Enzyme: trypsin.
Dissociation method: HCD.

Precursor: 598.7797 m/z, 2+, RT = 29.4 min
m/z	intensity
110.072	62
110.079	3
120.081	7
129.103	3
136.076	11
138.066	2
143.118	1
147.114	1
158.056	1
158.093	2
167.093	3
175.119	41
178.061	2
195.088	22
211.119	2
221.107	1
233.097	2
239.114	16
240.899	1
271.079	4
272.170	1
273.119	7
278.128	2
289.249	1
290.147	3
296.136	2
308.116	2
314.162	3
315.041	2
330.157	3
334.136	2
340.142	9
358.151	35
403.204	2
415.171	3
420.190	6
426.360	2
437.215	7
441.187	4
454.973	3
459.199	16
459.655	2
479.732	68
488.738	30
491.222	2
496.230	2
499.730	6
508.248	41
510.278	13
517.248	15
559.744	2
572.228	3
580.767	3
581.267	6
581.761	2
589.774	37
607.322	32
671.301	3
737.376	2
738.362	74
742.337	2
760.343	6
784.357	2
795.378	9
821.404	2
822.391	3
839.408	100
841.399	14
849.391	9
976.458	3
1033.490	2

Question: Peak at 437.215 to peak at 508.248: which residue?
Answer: Gap of 71.033 observed, consistent with residue mass 71.037 for alanine (A).

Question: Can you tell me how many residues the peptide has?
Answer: Peptide length = 10 residues.

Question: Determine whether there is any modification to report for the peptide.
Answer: None to report.

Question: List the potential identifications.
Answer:
1. YGHTMVAFDR, 0.99

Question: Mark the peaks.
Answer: 110.072 [imm(H)] | 120.081 [imm(F)] | 136.076 [imm(Y)] | 158.093 [y1-NH3] | 167.093 [internal GH-CO] | 175.119 [y1] | 195.088 [internal GH] | 211.119 [internal HT-CO] | 233.097 [internal TM] | 239.114 [internal HT] | 273.119 [y2-NH3] | 290.147 [y2] | 296.136 [internal GHT] | 330.157 [a3] | 340.142 [b3-H2O] | 358.151 [b3] | 403.204 [internal TMVA] | 420.190 [y3-NH3] | 437.215 [y3] | 441.187 [b4-H2O] | 459.199 [b4] | 479.732 [y8-H2O++] | 488.738 [y8++] | 491.222 [y4-NH3] | 508.248 [y4] | 517.248 [y9++] | 572.228 [b5-H2O] | 589.774 [precursor-H2O++] | 607.322 [y5] | 671.301 [b6-H2O] | 738.362 [y6] | 742.337 [b7-H2O] | 760.343 [b7] | 821.404 [y7-H2O] | 839.408 [y7] | 1033.490 [y9]

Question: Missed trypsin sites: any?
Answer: The peptide contains none.

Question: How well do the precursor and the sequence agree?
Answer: Using the theoretical m/z of 598.7795, one obtains an error of +0.4 ppm.